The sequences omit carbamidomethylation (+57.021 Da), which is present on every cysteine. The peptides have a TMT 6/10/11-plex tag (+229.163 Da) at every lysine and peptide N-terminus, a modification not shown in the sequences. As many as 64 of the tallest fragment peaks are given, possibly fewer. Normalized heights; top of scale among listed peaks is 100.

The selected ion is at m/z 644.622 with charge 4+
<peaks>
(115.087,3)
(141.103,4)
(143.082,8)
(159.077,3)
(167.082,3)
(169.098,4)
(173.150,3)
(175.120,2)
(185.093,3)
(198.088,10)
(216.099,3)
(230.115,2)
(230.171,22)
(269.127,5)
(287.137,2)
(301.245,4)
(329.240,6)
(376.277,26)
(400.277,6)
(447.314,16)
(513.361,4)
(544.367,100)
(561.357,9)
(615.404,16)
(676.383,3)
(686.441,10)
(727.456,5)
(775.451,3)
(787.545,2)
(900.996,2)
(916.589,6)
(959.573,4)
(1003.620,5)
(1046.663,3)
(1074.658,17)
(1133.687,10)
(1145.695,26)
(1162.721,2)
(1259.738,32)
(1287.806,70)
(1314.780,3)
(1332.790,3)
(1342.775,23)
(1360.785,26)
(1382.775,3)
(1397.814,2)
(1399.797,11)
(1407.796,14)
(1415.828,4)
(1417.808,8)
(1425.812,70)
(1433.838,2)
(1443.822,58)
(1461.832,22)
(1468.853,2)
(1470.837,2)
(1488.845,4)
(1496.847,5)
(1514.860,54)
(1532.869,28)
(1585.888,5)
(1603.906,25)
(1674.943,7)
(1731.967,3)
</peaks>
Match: SKIESAANTTAAAGSAAAPAK (confident, 99%)
Mods: only the fixed ones
Formula: C102[13C]12H194N27[15N]3O36
Monoisotopic mass: 2574.4586 Da
Share of listed intensity explained: 69%
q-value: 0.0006
Order not shown by the fragments: S1-I3, S15-A16
Fragment annotation: 115.087 (int AA-CO) | 141.103 (int AP-CO) | 143.082 (int AA) | 159.077 (int SA) | 169.098 (int AP) | 198.088 (int NT-H2O) | 216.099 (int NT) | 230.115 (int SAA) | 230.171 (intact tag) | 269.127 (int ANT-H2O) | 287.137 (int ANT) | 376.277 (y1) | 447.314 (y2) | 544.367 (y3) | 615.404 (y4) | 686.441 (y5) | 787.545 (b3) | 900.996 (b15-H2O(2+)) | 916.589 (b4) | 1003.620 (b5) | 1046.663 (a6) | 1074.658 (b6) | 1145.695 (b7) | 1259.738 (b8) | 1332.790 (a9) | 1342.775 (b9-H2O) | 1360.785 (b9) | 1433.838 (a10) | 1443.822 (b10-H2O) | 1461.832 (b10) | 1514.860 (b11-H2O) | 1532.869 (b11) | 1585.888 (b12-H2O) | 1603.906 (b12) | 1674.943 (b13) | 1731.967 (b14)

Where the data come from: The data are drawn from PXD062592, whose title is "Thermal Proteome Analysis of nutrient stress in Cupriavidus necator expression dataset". The sample under study is from Cupriavidus necator H16. Experimental condition: strain: H16; material: cells. The proteins had been digested by trypsin. MS/MS acquired on Q Exactive. Processing: isotope clusters collapsed and converted to charge 1; other peaks left as measured.